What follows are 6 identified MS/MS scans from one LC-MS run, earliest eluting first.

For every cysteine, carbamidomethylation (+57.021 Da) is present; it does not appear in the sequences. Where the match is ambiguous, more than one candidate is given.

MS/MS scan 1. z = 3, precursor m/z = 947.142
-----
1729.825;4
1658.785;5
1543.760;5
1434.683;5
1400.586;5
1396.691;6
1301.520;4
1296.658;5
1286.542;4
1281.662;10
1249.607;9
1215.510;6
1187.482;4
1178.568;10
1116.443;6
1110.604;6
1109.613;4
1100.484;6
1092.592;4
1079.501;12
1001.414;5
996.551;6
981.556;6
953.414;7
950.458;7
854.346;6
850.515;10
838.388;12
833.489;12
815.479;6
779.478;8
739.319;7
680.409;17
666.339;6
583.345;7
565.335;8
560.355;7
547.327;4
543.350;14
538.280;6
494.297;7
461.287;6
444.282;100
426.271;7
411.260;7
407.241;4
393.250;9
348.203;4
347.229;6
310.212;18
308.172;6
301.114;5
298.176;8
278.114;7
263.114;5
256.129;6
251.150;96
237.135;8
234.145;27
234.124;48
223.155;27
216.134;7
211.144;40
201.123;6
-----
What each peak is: 234.145 y2, 347.229 y3, 444.282 y4, 543.350 y5, 680.409 y6, 779.478 y7, 850.515 y8, 981.556 y9, 1109.613 y10, 1281.662 y12, 1396.691 y13, 1543.760 y14, 1658.785 y15, 1729.825 y16, 251.150 b2, 348.203 b3, 461.287 b4, 560.355 b5, 833.489 b8, 996.551 b9, 1110.604 b10, 1296.658 b12, 216.134 y2-H2O, 426.271 y4-H2O, 815.479 b8-H2O, 1092.592 b10-H2O, 223.155 a2, 211.144 int. PL, 237.135 int. VH, 278.114 int. YN, 298.176 int. PLS, 301.114 int. NAD, 308.172 int. AVH, 310.212 int. PLV, 407.241 int. AVHV, 411.260 int. PLVT, 583.345 int. PLVTTA
Peptide: LHPLVTTAYNADFDGDQMAVHVPLSK (secure, 99%)
Modified residues: none | Calculated monoisotopic mass: 2838.4011 Da | Share of listed intensity explained: 71% | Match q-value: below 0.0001 | Observed mass: 2838.404 Da
Another precursor seems to contribute: SLEEGQAVEFEVVEGDR (2+), giving 201.123 b2, 950.458 y8, 1079.501 y9, 1178.568 y10, 1249.607 y11, 1434.683 y13

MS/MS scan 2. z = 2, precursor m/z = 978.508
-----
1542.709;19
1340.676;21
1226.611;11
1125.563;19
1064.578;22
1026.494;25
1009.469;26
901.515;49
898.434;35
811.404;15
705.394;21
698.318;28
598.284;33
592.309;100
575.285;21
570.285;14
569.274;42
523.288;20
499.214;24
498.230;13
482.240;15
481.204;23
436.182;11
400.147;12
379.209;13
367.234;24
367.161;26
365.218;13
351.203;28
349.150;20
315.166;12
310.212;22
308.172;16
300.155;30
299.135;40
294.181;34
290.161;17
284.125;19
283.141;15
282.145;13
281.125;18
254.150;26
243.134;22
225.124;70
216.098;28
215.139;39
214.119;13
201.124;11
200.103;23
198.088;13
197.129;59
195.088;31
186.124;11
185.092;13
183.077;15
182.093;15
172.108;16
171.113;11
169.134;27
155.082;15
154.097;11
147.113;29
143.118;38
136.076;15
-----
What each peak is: 147.113 y1, 195.088 b2, 308.172 b3, 379.209 b4, 290.161 b3-H2O
Peptide: HGIALEDVDQFIDDLKK (probable, 90%)
Modified residues: none | Calculated monoisotopic mass: 1955.0000 Da | Share of listed intensity explained: 7% | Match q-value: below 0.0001 | Observed mass: 1955.001 Da
Another precursor seems to contribute: ELGISDNTVQSLESMGFK (2+), giving 243.134 b2, 294.181 y2, 300.155 b3, 351.203 y3, 482.240 y4, 569.274 y5, 698.318 y6, 811.404 y7, 898.434 y8, 1026.494 y9, 1125.563 y10, 1226.611 y11, 1542.709 y14

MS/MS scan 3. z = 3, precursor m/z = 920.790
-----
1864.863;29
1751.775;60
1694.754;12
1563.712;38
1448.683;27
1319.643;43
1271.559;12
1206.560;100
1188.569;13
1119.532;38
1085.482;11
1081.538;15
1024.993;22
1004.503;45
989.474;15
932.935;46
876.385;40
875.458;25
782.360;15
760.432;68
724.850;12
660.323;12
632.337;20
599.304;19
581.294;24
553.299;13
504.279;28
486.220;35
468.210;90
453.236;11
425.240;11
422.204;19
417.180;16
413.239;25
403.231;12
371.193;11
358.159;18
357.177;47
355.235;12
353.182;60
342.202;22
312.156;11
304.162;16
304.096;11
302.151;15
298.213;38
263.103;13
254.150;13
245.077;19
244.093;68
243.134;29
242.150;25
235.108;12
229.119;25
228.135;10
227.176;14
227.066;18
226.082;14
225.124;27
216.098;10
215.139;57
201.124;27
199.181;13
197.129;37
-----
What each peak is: 304.162 y2, 403.231 y3, 504.279 y4, 632.337 y5, 760.432 y6, 875.458 y7, 1004.503 y8, 1119.532 y9, 1206.560 y10, 1319.643 y11, 660.323 y11++, 1448.683 y12, 724.850 y12++, 1563.712 y13, 782.360 y13++, 1694.754 y14, 1751.775 y15, 876.385 y15++, 1864.863 y16, 932.935 y16++, 989.474 y17++, 1024.993 y18++, 1081.538 y19++, 243.134 b2, 371.193 b3, 486.220 b4, 599.304 b5, 225.124 b2-H2O, 353.182 b3-H2O, 468.210 b4-H2O, 581.294 b5-H2O, 215.139 a2, 199.181 int. II-CO, 201.124 int. LS, 216.098 int. QD-CO, 227.066 int. DE-H2O, 227.176 int. II, 229.119 int. DI, 242.150 int. LQ, 244.093 int. QD, 245.077 int. DE, 298.213 int. IIA, 304.096 int. GMD, 342.202 int. DII, 355.235 int. AILG, 357.177 int. LQD, 358.159 int. DEL, 413.239 int. DIIA, 417.180 int. LGMD
Peptide: ELQDIIAILGMDELSDEDKQTVER (secure, 99%)
Modified residues: none | Calculated monoisotopic mass: 2759.3535 Da | Share of listed intensity explained: 87% | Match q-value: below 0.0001 | Observed mass: 2759.348 Da

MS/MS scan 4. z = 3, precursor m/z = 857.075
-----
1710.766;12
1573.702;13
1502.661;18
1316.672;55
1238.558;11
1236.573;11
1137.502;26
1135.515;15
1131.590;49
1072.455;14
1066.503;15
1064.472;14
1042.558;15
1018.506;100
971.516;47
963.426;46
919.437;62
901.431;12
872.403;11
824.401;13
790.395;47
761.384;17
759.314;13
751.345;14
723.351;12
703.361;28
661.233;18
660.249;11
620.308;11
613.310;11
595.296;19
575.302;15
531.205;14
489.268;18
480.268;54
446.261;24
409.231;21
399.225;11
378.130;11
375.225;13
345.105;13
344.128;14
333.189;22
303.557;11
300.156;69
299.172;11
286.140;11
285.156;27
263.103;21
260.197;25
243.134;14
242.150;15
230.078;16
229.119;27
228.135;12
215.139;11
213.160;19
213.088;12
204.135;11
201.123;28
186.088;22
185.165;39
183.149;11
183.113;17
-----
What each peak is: 204.135 y2, 489.268 y5, 620.308 y6, 751.345 y7, 963.426 y9, 1064.472 y10, 1135.515 y11, 242.150 b2, 613.310 b5, 1137.502 b9, 1236.573 b10, 595.296 b5-H2O
Peptide: IQQGWFDFDVVVATPDMMGEVGK (probable, 90%)
Modified residues: none | Calculated monoisotopic mass: 2568.2029 Da | Share of listed intensity explained: 15% | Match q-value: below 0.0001 | Observed mass: 2568.203 Da
Another precursor seems to contribute: GLEVGQIVESGAEADIK (2+), giving 260.197 y2, 300.156 b3, 375.225 y3, 399.225 b4, 446.261 y4, 575.302 y5, 703.361 y7, 790.395 y8, 919.437 y9, 1018.506 y10, 1131.590 y11, 1316.672 y13

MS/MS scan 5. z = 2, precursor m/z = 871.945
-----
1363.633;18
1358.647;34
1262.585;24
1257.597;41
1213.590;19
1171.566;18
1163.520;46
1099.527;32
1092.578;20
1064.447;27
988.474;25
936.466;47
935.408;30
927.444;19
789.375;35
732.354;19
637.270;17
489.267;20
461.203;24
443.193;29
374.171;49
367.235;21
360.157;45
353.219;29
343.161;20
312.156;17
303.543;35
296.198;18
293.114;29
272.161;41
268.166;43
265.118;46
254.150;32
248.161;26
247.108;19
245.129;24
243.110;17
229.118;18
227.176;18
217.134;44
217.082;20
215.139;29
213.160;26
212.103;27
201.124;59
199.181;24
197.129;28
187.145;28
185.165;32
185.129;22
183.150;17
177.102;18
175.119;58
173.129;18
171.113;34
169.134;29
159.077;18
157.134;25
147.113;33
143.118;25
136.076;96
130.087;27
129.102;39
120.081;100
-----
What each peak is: 175.119 y1, 927.444 y8, 1099.527 y10, 1257.597 y12, 1358.647 y13, 171.113 b2, 272.161 b3, 254.150 b3-H2O, 367.235 b4-H2O, 143.118 a2
Peptide: GITITSAATTAAWEGHR (probable, 90%)
Modified residues: none | Calculated monoisotopic mass: 1741.8747 Da | Share of listed intensity explained: 17% | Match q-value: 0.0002 | Observed mass: 1741.875 Da

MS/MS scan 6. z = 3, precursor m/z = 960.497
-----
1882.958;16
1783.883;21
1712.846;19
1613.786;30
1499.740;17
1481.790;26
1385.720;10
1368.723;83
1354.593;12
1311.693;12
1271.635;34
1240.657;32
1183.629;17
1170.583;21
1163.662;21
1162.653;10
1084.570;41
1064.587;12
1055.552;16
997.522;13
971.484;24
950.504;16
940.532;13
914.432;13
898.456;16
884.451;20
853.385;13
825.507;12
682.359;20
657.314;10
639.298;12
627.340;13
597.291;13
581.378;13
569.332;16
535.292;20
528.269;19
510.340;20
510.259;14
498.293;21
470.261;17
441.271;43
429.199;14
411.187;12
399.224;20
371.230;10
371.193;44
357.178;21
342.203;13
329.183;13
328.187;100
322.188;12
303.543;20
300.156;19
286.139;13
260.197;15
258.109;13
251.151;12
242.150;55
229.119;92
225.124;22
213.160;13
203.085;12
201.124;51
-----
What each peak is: 260.197 y2, 510.340 y4, 581.378 y5, 825.507 y7, 940.532 y8, 1055.552 y9, 1170.583 y10, 1271.635 y11, 1499.740 y13, 1613.786 y14, 1712.846 y15, 1783.883 y16, 1882.958 y17, 242.150 b2, 371.193 b3, 470.261 b4, 898.456 b8, 997.522 b9, 225.124 b2-NH3, 639.298 b6-NH3, 286.139 int. VEG, 300.156 int. EGL, 322.188 int. LAH, 328.187 int. EVV, 342.203 int. LEV, 357.178 int. QEV, 399.224 int. VEGL, 429.199 int. EGLE, 441.271 int. LEVV
Peptide: IQEVEGLEVVAVNDLTDDDMLAHLLK (secure, 99%)
Modified residues: none | Calculated monoisotopic mass: 2878.4634 Da | Share of listed intensity explained: 47% | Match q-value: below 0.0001 | Observed mass: 2878.469 Da

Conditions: The sample was obtained from Staphylococcus aureus. Experimental condition: strain: SA191REV (sequence type 239); material: cells; medium: LB. Proteins were cut into peptides with trypsin. Source instrument: Q Exactive HF.